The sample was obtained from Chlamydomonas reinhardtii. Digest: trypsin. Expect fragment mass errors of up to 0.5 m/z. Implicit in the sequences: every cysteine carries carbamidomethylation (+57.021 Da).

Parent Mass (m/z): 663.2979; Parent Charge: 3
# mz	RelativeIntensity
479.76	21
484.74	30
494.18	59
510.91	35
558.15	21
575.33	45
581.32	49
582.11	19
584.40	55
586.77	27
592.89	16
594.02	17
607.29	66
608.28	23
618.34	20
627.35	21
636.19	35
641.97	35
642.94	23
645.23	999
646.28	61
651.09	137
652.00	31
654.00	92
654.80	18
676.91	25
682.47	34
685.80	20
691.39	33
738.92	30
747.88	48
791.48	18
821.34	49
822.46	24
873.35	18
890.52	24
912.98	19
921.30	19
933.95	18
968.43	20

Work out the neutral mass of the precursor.
1986.872 Da = 3 × (m/z − 1.00728).

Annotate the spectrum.
y4 at 494.18; y5 at 607.29; y7 at 821.34; y8 at 968.43; y8(2+) at 484.74; y10(2+) at 586.77; y12(2+) at 685.80; b5 at 618.34; b8 at 873.35; b9(2+) at 510.91; b10(2+) at 584.40; b11(2+) at 641.97; b12(2+) at 691.39; b13(2+) at 747.88; y5 iso1 at 608.28; y7 iso1 at 822.46

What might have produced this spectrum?
TDHTYPTGFM(+15.99)DVISMEK - secure, 99%

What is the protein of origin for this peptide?
40S ribosomal protein S4 (CHLRE_06g308250v5, A8IMP6), residues 78 to 94.

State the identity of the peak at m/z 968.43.
The ion observed at m/z 968.43 is y8. It represents the last 8 residues (MDVISMEK), charge 1+.

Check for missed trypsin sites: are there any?
Missed cleavages: none.